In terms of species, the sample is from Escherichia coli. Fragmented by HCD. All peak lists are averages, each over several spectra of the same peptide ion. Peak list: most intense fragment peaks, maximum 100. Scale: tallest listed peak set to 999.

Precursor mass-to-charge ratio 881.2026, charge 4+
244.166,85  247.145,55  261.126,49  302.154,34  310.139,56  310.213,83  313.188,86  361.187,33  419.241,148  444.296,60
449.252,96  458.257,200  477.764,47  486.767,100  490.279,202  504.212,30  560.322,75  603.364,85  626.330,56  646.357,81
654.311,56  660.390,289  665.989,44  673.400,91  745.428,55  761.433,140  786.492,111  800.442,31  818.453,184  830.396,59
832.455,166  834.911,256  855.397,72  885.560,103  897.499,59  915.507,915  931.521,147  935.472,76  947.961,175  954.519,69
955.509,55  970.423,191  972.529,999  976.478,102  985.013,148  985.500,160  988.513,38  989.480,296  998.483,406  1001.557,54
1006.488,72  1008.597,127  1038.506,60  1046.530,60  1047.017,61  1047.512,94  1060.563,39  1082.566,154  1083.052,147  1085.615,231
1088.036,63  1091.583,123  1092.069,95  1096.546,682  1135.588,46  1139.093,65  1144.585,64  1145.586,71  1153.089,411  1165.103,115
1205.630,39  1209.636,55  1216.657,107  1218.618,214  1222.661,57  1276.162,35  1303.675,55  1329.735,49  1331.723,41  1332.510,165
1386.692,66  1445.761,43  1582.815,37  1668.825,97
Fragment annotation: 972.529 -> y10; 915.507 -> y9; 660.390 -> y6; 1085.615 -> y11; 490.279 -> y4; 458.257 -> y9²⁺; 970.423 -> b8; 818.453 -> y8; 419.241 -> y3; 761.433 -> y7; 1216.657 -> y12; 486.767 -> y10²⁺; 449.252 -> y9-H2O²⁺; 1047.512 -> b18²⁺; 603.364 -> y5; 310.213 -> internal PVI; 855.397 -> b7; 954.519 -> y10-H2O; 1386.692 -> b11; 1088.036 -> b19-H2O²⁺; 1038.506 -> b18-H2O²⁺; 897.499 -> y9-H2O; 626.330 -> b5; 247.145 -> b2; 955.509 -> y10-NH3; 1329.735 -> y13; 477.764 -> y10-H2O²⁺; 302.154 -> internal MIG; 800.442 -> y8-H2O
Peptide call: VFIEHNDN(+0.98)FRLPAN(+0.98)PETPVIMIGPGTGIAPFR
Confidence: 0.90
Also possible: VFIEHN(+0.98)DNFRLPAN(+0.98)PETPVIMIGPGTGIAPFR - 0.05
Matched intensity: 43%
Bond coverage: 17 of 31
Source protein: Sulfite reductase [NADPH] flavoprotein alpha-component (cysJ, P38038)
Location: 437-468
Residues whose order the peaks leave open: V1-F2, I3-H5, N6-D7, F9-L11, P12-P18, P30-R32